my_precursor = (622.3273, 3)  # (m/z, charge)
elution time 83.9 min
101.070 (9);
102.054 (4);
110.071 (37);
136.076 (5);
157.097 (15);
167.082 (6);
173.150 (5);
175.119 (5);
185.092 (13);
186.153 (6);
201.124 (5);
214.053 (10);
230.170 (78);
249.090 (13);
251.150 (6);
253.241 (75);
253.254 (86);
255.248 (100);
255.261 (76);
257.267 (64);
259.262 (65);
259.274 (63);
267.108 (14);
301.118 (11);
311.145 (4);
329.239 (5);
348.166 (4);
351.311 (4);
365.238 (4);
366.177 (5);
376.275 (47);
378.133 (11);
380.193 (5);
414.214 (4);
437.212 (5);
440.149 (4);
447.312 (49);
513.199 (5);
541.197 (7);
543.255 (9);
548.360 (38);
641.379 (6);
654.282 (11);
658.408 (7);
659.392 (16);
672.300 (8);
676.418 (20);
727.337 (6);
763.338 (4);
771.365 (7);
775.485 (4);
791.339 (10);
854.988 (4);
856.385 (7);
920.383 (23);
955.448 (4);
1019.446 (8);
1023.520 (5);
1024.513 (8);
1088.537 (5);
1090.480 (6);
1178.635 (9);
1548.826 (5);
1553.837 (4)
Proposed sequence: TM[+15.9949]EYLHEVAVQTAK[+229.1629] (99%)
Mods: oxidation on M2 and a TMT 6/10/11-plex tag on K14; Theoretical neutral mass: 1863.9603 Da; Mass error: -0.1 ppm; Bonds covered: 12 of 13; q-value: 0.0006; Source protein: Trifunctional enzyme subunit alpha, mitochondrial (MGAL_10B033388, A0A8B6CMG1); Organism: Mytilus galloprovincialis; Stretches of unproven order: T1-M2
What each peak is: 376.275 = y1, 447.312 = y2, 548.360 = y3, 676.418 = y4, 775.485 = y5, 249.090 = b2, 378.133 = b3, 541.197 = b4, 654.282 = b5, 791.339 = b6, 920.383 = b7, 1019.446 = b8, 1090.480 = b9, 658.408 = y4-H2O, 659.392 = y4-NH3, 185.092 = b2-CH4SO, 727.337 = b6-CH4SO, 856.385 = b7-CH4SO, 955.448 = b8-CH4SO, 513.199 = a4, 763.338 = a6, 348.166 = internal HEV-H2O, 366.177 = internal HEV, 380.193 = internal LHE, 414.214 = internal YLH, 437.212 = internal HEVA, 440.149 = internal M[+15.9949]EY, 543.255 = internal EYLH, 101.070 = imm(Q), 102.054 = imm(E), 110.071 = imm(H), 136.076 = imm(Y), 230.170 = tag ion

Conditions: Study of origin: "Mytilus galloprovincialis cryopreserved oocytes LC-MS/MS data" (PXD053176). Taxon: Mytilus galloprovincialis. The sample: material: oocytes; multiplexed conditions: seawater control, DMSO 1.5 M, ethylene glycol 1.5 M, each cryoprotectant with flash freezing or monitored slow freezing; fraction: 3. Protein cleavage by trypsin. Spectra were acquired on LTQ Orbitrap Elite.